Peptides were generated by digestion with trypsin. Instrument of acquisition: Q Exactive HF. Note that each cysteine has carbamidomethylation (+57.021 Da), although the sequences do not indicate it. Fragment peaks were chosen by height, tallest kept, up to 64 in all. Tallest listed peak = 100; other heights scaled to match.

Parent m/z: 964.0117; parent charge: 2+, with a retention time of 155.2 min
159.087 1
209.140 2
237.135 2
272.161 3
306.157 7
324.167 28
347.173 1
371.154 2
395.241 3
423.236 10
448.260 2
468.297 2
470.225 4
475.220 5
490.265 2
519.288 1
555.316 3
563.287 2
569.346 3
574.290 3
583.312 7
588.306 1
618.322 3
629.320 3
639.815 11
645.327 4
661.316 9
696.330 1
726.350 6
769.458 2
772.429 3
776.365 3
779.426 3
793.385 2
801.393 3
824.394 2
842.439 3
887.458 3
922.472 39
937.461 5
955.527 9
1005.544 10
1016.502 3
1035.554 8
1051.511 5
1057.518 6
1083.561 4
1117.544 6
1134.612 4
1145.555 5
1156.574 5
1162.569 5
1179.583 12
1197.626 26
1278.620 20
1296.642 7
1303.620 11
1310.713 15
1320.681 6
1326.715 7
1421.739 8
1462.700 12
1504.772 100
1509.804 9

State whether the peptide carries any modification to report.
Nope.

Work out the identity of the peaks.
mz,ion
209.14,internal VH-CO
237.14,internal VH
306.16,b3-H2O+
324.17,b3+
371.15,internal PSGE
395.24,a4+
423.24,b4+
448.26,y4+
470.23,internal PSGEV
475.22,internal PVYD
563.29,y5+
574.29,internal PVYDV
583.31,internal PSGEVL
645.33,internal PVYDVA
726.35,y6+
793.39,b8+
922.47,y8+
1005.54,b10+
1035.55,y9+
1320.68,y12+
1504.77,y14+

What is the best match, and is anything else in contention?
SVHVPSGEVLPVYDVAMK (prob. 90%)

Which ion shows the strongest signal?
m/z 1504.772 represents y14+, namely the last 14 residues (PSGEVLPVYDVAMK), charge 1+.

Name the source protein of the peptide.
aconitate hydratase (BN1205_067770, B9Q836, Toxoplasma gondii), residues 900 to 917.

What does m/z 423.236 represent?
m/z 423.236 = b4+; the first 4 residues (SVHV), charge 1+.

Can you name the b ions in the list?
b3, b4, b8 and b10.